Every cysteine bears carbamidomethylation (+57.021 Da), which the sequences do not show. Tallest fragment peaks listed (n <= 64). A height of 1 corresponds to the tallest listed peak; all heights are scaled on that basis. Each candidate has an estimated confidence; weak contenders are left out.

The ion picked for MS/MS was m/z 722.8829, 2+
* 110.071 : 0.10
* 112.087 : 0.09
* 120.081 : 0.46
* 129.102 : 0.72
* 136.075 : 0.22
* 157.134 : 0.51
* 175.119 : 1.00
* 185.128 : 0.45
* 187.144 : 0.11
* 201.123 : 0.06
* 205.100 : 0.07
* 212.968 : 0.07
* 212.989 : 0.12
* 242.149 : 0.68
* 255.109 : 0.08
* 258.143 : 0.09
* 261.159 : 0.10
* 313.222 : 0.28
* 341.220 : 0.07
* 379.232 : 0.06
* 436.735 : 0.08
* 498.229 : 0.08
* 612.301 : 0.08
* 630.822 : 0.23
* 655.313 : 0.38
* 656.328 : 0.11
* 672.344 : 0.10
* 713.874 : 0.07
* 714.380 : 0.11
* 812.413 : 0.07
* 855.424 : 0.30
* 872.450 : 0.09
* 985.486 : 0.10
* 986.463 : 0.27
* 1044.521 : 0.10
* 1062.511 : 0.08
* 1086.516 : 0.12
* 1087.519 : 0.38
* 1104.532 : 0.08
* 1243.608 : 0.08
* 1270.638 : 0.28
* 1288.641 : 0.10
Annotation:
  175.119 y1
  672.344 y5
  872.450 y7
  436.735 y7^2+
  1104.532 y9
  630.822 y11^2+
  185.128 b2
  242.149 b3
  341.220 b4
  1270.638 b12
  655.313 y5-NH3
  855.424 y7-NH3
  985.486 y8-H2O
  986.463 y8-NH3
  1086.516 y9-H2O
  1087.519 y9-NH3
  1243.608 y11-NH3
  157.134 a2
  313.222 a4
  713.874 precursor-H2O^2+
  714.380 precursor-NH3^2+
  201.123 internal VT
  258.143 internal GVT
  498.229 internal PERD
  112.087 imm R-NH3
Assignment: ALGVTMSLPERDR
Confidence in the match: 99%
Cleavages seen: 6 of 12 | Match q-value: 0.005 | Measured neutral mass: 1443.751 Da

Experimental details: The biological material was derived from Hyphomicrobium sp. MC8b. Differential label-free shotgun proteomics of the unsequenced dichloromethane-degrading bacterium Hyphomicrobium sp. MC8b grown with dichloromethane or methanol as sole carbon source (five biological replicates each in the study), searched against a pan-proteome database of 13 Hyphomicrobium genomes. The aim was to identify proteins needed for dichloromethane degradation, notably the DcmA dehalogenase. The sample: strain: MC8b; material: cells; medium: mineral minimal medium; time: exponential phase; genome: PRJEB40967. Digestion: trypsin. The instrument in this experiment was Q Exactive HF.